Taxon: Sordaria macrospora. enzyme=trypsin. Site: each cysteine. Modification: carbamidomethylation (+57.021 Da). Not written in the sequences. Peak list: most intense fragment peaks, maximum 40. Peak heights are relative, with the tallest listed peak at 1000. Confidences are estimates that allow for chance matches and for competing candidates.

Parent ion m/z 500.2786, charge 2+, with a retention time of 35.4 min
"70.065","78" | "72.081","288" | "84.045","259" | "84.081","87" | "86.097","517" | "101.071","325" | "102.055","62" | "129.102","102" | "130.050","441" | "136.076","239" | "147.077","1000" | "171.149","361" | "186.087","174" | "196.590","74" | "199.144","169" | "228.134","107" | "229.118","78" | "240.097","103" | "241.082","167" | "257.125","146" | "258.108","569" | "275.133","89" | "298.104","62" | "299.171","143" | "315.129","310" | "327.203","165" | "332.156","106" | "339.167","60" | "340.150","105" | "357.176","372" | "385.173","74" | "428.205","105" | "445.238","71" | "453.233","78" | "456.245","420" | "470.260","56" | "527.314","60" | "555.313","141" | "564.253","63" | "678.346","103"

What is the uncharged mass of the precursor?
Take the m/z, subtract 1.00728, multiply what remains by 2, and you get 998.543 Da.

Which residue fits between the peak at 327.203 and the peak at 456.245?
That is a gap of 129.042, so it matches glutamate (E) (residue mass 129.043).

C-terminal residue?
Q (glutamine).

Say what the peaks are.
147.077 y_1; 275.133 y_2; 332.156 y_3; 445.238 y_4; 199.144 b_2; 327.203 b_3; 456.245 b_4; 555.313 b_5; 130.050 y_1-17; 257.125 y_2-18; 258.108 y_2-17; 315.129 y_3-17; 171.149 a_2; 186.087 internal GQ; 228.134 internal VQ; 229.118 internal EV; 299.171 internal LGQ; 339.167 internal VQE-18; 357.176 internal VQE; 470.260 internal QEVL; 72.081 imm V; 84.045 imm E-18; 86.097 imm L/I; 101.071 imm Q; 102.055 imm E

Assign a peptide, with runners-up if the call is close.
VVQEVLGQQ
Confidence: confident, 99%

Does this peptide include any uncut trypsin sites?
The peptide contains none.

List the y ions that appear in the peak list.
y1, y2, y3 and y4.

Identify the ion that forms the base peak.
m/z 147.077 is identified as y_1, representing the last residue (Q), charge 1+.